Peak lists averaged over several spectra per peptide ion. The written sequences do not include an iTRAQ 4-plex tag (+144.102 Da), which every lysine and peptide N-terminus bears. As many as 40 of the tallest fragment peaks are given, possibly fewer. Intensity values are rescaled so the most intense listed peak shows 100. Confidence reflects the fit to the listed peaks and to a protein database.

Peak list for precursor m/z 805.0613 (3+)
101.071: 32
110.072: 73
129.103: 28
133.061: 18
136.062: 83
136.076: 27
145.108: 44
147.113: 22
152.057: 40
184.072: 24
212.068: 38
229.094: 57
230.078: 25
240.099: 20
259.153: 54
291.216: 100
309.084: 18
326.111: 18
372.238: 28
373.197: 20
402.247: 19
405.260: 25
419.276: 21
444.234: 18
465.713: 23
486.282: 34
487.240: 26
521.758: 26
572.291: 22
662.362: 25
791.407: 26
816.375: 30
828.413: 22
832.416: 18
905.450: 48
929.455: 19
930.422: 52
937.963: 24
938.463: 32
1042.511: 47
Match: NNNTNNNISIQHNENEQK (prob. 99%)
Formula: C91[13C]6H157N33[15N]2O37
Matched intensity: 53%
Bond coverage: 11 of 17
Residues the ladder does not order: T4-N6, I8-Q11, N15-E16
Interpreted peaks:
ion	m/z
imm(Q)	101.07
imm(H)	110.07
intact tag	145.11
int(NN)	229.09
b1	259.15
y1	291.22
b2	373.20
y2-NH3	402.25
y2	419.28
b3	487.24
y7++	521.76
y4	662.36
y5	791.41
b6	816.38
y6	905.45
b7	930.42
y7	1042.51

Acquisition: The origin of the sample is Plasmodium falciparum. Fragmentation | HCD.